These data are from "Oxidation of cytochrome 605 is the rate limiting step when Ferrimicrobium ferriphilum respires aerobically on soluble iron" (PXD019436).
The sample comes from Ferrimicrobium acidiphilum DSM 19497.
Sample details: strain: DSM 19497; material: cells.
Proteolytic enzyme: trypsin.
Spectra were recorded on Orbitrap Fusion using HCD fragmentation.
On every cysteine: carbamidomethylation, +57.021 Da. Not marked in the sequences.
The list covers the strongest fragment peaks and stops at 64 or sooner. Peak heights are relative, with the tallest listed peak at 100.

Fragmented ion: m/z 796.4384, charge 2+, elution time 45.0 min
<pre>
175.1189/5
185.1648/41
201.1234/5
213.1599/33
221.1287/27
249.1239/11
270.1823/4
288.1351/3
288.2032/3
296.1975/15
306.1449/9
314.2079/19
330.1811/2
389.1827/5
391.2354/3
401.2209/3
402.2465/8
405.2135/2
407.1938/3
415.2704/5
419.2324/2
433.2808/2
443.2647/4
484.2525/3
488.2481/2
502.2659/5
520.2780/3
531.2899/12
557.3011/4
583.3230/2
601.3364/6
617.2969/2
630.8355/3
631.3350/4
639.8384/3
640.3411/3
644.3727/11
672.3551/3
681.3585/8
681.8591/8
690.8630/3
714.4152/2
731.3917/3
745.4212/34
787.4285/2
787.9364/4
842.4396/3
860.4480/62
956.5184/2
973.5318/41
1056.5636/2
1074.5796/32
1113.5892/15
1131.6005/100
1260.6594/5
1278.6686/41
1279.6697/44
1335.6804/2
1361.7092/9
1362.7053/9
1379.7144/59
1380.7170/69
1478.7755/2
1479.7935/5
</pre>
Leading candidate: IVTFGTLDTLENLR
How sure: almost certain, 99%
Chemical formula: C71H118N18O23
Precursor error: +0.3 ppm
Backbone bonds with an ion: 13 of 13
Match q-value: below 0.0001
Protein match: DegV domain-containing protein (FEAC_18170, A0A0D8FT53)
Position in protein: 154-167
Order taken from the database: none
Labelled peaks: 175.1189 y1 | 185.1648 a2 | 201.1234 VT internal | 213.1599 b2 | 221.1287 TF-CO internal | 249.1239 TF internal | 288.1351 TFG-H2O internal | 288.2032 y2 | 296.1975 b3-H2O | 306.1449 TFG internal | 314.2079 b3 | 402.2465 y3 | 405.2135 VTFG internal | 407.1938 TFGT internal | 419.2324 FGTL internal | 443.2647 b4-H2O | 531.2899 y4 | 557.3011 y10-H2O++ | 601.3364 b6-H2O | 630.8355 y11-H2O++ | 631.3350 y11-H2O++ M+1 | 639.8384 y11++ | 640.3411 y11++ M+1 | 644.3727 y5 | 681.3585 y12-H2O++ | 681.8591 y12-H2O++ M+1 | 714.4152 b7-H2O | 745.4212 y6 | 787.4285 prec-H2O++ | 787.9364 prec-H2O++ M+1 | 842.4396 y7-H2O | 860.4480 y7 | 973.5318 y8 | 1056.5636 y9-H2O | 1074.5796 y9 | 1113.5892 y10-H2O | 1131.6005 y10 | 1260.6594 y11-H2O | 1278.6686 y11 | 1279.6697 y11 M+1 | 1361.7092 y12-H2O | 1362.7053 y12-H2O M+1 | 1379.7144 y12 | 1380.7170 y12 M+1 | 1478.7755 y13